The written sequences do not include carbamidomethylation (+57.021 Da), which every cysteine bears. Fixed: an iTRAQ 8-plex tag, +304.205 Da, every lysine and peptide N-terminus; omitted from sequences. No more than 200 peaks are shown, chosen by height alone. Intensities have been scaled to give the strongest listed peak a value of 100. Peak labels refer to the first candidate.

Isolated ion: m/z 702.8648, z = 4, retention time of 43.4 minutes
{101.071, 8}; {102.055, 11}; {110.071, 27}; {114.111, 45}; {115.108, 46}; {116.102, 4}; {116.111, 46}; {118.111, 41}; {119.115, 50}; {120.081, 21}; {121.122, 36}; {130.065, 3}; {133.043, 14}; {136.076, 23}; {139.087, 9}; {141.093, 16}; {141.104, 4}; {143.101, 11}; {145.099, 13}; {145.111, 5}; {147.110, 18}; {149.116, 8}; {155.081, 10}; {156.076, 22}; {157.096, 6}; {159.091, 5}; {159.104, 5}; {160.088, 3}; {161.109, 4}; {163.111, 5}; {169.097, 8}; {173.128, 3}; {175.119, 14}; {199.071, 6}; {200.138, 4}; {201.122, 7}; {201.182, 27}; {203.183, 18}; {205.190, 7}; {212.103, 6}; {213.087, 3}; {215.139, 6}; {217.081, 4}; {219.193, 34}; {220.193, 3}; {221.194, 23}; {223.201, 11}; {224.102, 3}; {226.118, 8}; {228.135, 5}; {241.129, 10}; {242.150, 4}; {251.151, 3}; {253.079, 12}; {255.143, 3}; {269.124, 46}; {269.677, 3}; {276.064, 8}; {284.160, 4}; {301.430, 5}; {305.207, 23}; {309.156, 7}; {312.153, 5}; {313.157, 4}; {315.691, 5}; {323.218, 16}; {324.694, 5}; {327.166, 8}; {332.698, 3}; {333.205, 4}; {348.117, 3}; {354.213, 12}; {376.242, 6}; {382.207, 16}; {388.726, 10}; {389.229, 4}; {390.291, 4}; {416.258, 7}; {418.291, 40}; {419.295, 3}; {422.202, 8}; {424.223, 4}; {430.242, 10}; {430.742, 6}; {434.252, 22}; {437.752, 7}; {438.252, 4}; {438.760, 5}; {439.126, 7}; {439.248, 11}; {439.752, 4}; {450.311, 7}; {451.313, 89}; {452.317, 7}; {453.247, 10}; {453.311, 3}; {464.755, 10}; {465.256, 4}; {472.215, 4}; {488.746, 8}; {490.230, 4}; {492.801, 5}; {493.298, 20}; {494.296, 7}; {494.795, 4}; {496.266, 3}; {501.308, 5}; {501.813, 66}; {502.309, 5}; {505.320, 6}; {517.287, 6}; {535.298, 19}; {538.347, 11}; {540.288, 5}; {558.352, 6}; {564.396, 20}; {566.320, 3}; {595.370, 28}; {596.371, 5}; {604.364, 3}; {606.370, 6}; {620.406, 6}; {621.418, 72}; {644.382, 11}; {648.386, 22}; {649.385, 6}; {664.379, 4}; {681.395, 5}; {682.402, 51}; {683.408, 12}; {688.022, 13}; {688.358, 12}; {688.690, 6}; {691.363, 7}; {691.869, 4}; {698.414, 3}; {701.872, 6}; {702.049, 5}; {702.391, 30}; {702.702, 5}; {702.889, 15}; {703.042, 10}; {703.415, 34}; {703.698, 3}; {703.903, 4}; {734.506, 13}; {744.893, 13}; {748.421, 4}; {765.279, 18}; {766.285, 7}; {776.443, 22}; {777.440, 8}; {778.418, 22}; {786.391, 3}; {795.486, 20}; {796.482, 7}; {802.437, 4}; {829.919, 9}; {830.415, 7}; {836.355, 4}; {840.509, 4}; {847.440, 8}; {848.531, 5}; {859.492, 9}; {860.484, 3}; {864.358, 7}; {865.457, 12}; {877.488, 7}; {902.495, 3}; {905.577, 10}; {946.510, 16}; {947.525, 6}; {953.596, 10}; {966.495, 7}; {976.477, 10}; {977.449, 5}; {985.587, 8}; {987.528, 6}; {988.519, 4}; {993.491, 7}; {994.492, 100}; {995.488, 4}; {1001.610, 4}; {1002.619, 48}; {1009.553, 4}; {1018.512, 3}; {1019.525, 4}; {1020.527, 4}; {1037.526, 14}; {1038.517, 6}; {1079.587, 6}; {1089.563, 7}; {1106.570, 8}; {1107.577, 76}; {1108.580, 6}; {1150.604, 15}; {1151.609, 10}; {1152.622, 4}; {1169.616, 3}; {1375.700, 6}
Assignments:
  101.071 immonium Q
  102.055 immonium E
  114.111 tag reporter
  115.108 tag reporter
  116.102 tag reporter
  116.111 tag reporter
  118.111 tag reporter
  119.115 tag reporter
  121.122 tag reporter
  133.043 immonium C(cam)
  136.076 immonium Y
  226.118 internal PAG
  269.677 y2++
  327.166 internal PAGT
  332.698 y4-H2O++
  434.252 b1
  439.126 internal YCD
  451.313 y1
  452.317 y1 isotope
  490.230 internal PAGTY
  517.287 b2-H2O
  535.298 b2
  538.347 y2
  595.370 y3
  596.371 y3 isotope
  648.386 b3
  649.385 b3 isotope
  682.402 y4
  683.408 y4 isotope
  776.443 b4
  777.440 b4 isotope
  795.486 y5
  796.482 y5 isotope
  829.919 y13++
  830.415 y13++ isotope
  859.492 b5-H2O
  877.488 b5
  1019.525 b6-H2O
  1020.527 b6-H2O isotope
  1037.526 b6
  1150.604 b7
  1151.609 b7 isotope
  1152.622 b7 2nd isotope
  1169.616 y8
  1375.700 b10
Peptide candidates:
#1 ETLQTCLPAGTYCDVISGSK (0.99)
Molecular formula: C106[13C]14H198N30[15N]2O40S2
Theoretical neutral mass: 2807.4295 Da
Precursor error: +0.2 ppm
Intensity explained: 32%
Measured neutral mass: 2807.430 Da
Order not fixed by the main ion series: P8-G10, T11-Y12, C13-V15

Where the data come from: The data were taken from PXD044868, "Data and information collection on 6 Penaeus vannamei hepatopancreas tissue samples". Sample species: Penaeus vannamei. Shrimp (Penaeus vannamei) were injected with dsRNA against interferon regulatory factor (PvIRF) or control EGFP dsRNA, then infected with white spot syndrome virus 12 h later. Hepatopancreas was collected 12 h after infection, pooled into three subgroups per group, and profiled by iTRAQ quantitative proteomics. The protease here was trypsin. The mass spectrometer used for acquisition was Q Exactive HF.